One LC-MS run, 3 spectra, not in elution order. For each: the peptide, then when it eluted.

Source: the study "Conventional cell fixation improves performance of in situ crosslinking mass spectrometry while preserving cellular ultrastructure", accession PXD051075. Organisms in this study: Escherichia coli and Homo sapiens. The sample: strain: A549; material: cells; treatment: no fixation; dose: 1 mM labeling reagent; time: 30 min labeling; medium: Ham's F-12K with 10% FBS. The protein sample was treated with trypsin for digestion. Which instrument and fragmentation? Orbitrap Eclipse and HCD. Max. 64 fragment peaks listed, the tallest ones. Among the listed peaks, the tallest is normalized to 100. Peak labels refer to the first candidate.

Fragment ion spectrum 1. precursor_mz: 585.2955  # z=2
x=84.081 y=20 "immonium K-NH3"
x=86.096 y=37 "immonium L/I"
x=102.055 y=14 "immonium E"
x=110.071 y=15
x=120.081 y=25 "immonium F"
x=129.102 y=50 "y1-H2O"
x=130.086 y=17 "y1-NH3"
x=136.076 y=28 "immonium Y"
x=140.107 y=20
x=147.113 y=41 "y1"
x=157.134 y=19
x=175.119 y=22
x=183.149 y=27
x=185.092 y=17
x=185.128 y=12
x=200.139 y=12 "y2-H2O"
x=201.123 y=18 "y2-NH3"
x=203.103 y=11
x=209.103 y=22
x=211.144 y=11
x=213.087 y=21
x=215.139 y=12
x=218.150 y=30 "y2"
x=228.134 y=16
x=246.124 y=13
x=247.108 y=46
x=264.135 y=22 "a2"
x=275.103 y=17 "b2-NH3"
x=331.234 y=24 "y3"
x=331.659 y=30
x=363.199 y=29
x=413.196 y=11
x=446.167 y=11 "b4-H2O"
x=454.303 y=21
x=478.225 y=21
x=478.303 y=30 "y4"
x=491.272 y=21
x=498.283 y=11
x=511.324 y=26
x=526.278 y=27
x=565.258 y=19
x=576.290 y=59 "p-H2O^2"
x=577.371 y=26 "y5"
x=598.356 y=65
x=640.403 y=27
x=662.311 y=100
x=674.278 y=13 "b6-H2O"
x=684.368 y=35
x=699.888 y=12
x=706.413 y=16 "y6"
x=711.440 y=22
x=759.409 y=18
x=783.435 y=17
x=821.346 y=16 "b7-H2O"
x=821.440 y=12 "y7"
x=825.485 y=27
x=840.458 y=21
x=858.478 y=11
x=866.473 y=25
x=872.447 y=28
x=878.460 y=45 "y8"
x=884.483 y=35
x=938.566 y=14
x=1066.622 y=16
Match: QYGN(deam)EVFLAK
Probability: 99%
Lower-ranked matches: -
tR = 80.3 min

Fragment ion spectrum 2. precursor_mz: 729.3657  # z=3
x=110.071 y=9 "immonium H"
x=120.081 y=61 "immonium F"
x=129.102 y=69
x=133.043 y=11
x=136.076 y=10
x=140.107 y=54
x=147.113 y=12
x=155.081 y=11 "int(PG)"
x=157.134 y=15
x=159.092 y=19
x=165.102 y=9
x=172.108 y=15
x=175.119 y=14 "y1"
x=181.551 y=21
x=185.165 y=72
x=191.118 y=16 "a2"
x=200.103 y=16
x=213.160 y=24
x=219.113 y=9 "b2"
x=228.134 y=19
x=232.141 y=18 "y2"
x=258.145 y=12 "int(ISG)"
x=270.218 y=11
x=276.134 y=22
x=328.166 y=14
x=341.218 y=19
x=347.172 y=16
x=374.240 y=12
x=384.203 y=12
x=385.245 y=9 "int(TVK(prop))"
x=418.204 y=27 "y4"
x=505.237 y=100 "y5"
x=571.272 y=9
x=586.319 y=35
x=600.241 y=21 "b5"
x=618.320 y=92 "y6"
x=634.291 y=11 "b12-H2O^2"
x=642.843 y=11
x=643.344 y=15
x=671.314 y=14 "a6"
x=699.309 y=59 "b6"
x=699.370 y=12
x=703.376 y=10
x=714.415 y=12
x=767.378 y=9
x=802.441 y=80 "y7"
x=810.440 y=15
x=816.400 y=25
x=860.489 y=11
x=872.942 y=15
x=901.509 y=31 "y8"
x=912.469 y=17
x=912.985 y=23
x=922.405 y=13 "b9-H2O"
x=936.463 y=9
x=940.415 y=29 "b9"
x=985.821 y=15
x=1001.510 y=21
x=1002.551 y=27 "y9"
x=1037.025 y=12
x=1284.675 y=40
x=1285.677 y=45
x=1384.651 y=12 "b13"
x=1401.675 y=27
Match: FADEHVPGSPFTVK(prop)ISGEGR
Probability: 90%
Lower-ranked matches: -
tR = 116.7 min

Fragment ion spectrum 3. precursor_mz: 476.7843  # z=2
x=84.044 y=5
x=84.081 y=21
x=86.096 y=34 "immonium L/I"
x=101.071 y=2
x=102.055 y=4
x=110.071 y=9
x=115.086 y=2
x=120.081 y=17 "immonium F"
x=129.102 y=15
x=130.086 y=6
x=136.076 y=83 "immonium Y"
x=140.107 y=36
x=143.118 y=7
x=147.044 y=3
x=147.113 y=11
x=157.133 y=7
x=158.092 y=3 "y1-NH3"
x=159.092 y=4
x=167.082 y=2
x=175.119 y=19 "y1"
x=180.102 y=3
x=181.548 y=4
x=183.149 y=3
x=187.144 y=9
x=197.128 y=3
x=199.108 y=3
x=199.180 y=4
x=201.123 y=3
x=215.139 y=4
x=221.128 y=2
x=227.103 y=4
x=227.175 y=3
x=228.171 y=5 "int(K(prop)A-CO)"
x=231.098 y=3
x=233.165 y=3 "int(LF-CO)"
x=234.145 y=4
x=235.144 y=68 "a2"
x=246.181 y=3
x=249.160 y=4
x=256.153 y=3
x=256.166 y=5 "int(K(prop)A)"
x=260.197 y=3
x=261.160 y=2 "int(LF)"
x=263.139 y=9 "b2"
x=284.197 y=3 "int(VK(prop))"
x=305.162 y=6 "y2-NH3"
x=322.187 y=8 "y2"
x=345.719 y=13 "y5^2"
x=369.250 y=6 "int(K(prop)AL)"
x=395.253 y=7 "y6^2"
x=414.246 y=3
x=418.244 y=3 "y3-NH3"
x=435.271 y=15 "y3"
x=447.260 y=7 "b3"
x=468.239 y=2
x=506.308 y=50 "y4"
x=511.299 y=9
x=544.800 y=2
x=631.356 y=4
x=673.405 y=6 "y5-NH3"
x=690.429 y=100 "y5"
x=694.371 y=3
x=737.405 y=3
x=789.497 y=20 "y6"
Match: YVK(prop)ALFR
Probability: 90%
Lower-ranked matches: -
tR = 85.2 min